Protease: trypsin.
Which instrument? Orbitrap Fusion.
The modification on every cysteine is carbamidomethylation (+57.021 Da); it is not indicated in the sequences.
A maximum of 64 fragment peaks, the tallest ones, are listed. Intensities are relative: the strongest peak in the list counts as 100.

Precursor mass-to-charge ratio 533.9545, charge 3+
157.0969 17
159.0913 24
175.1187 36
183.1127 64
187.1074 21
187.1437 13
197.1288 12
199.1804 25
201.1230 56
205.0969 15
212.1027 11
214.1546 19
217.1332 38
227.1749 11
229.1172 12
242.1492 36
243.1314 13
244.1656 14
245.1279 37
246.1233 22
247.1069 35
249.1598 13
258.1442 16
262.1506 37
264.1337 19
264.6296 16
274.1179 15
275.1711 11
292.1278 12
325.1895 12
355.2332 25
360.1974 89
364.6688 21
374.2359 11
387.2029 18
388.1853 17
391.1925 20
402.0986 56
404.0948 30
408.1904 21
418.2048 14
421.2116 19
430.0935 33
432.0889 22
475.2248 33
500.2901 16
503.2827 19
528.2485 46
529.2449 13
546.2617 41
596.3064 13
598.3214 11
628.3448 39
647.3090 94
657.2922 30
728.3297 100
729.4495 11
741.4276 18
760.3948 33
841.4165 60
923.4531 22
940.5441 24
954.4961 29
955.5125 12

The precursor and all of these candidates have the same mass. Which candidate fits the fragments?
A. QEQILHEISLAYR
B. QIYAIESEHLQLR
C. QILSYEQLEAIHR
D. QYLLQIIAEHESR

D, sequence QYLLQIIAEHESR.

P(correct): 99%
Explained peaks: 728.3297 (y6), 841.4165 (y7), 528.2485 (y4), 628.3448 (b5-H2O), 262.1506 (y2), 175.1187 (y1), 657.2922 (y5), 954.4961 (y8), 355.2332 (LLQ internal), 364.6688 (y6++), 391.1925 (y3), 264.1337 (a2), 421.2116 (y7++), 387.2029 (b3-H2O), 741.4276 (b6-H2O), 388.1853 (b3-NH3), 264.6296 (y4++), 500.2901 (b4-H2O), 274.1179 (b2-H2O), 292.1278 (b2), 598.3214 (y10++)
Looks chimeric with: GVFGAPFYITADGQR, charge 3, m/z 533.60; its peaks: 157.0969 (b2), 360.1974 (y3), 475.2248 (y4), 546.2617 (y5), 647.3090 (y6), 760.3948 (y7), 923.4531 (y8)